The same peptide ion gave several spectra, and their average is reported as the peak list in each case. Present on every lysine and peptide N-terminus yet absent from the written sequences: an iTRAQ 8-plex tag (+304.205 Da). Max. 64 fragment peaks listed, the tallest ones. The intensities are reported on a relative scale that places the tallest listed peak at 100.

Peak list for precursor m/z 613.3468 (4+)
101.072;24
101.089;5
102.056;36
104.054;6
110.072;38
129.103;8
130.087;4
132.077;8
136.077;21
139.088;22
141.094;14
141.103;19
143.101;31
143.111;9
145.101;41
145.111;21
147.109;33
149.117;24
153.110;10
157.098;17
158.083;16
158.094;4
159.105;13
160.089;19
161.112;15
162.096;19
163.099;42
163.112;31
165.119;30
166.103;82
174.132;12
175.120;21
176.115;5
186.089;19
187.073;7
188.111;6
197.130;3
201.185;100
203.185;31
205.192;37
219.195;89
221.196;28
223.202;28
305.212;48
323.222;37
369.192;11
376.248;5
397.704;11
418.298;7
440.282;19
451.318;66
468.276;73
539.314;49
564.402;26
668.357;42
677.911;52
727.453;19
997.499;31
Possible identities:
1. YAESGGQVGDKGELK [0.99]
PTMs: only the fixed ones | Molecular formula: C86[13C]21H176N27[15N]3O34 | Backbone bonds with an ion: 7 of 14 | Protein: Alanine--tRNA ligase (alaS, P00957) | Protein's organism: Escherichia coli | Residues the ladder does not order: S4-Q7, G9-E13
Annotated peaks:
101.072 → imm Q
102.056 → imm E
136.077 → imm Y
305.212 → intact tag
440.282 → a(1)
451.318 → y(1)
468.276 → b(1)
539.314 → b(2)
564.402 → y(2)
668.357 → b(3)
677.911 → y(7)^2
727.453 → y(8)^2
997.499 → b(7)

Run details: organism=Escherichia coli. Tandem mass spectra were obtained by HCD.